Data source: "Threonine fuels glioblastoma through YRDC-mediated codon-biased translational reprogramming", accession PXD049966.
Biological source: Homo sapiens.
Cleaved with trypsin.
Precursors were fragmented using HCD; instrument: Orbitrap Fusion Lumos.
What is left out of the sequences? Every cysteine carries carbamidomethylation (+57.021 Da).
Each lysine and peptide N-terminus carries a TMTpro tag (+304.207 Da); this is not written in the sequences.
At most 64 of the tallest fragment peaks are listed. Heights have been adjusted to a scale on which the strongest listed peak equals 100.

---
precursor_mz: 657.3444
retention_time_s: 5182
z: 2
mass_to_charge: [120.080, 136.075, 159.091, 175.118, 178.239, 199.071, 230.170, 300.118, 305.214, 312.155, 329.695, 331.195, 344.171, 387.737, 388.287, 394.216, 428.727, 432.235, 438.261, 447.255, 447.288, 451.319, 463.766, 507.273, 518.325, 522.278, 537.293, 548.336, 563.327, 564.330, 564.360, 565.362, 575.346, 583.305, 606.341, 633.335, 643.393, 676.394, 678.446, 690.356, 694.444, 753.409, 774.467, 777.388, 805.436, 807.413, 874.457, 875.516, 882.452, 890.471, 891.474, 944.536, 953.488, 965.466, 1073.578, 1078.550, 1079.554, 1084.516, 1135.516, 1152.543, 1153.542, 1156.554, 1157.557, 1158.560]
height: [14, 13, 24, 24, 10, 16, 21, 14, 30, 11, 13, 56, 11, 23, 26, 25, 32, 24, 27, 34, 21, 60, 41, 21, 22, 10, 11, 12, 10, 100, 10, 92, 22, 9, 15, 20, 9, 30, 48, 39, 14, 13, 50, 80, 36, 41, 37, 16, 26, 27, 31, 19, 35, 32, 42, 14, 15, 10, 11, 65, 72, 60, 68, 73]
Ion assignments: y1 = 175.118, y3 = 432.235, y6 = 807.413, b2 = 507.273, b3 = 606.341, b4 = 753.409, b5 = 882.452, b6 = 953.488, y2-NH3 = 344.171, imm F = 120.080, imm W = 159.091, intact tag = 305.214
Peptide matches:
- SDVFEAWR, probability 0.90
Elemental formula: C54[13C]7H89N13[15N]2O17
Calculated monoisotopic mass: 1312.6736 Da
Error: +0.5 ppm
Share of listed intensity explained: 14%
Bonds covered: 6 of 7
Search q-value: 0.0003
Protein: Alpha-N-acetylglucosaminidase (NAGLU, P54802)
Observed mass: 1312.674 Da
Residues the ladder does not order: S1-D2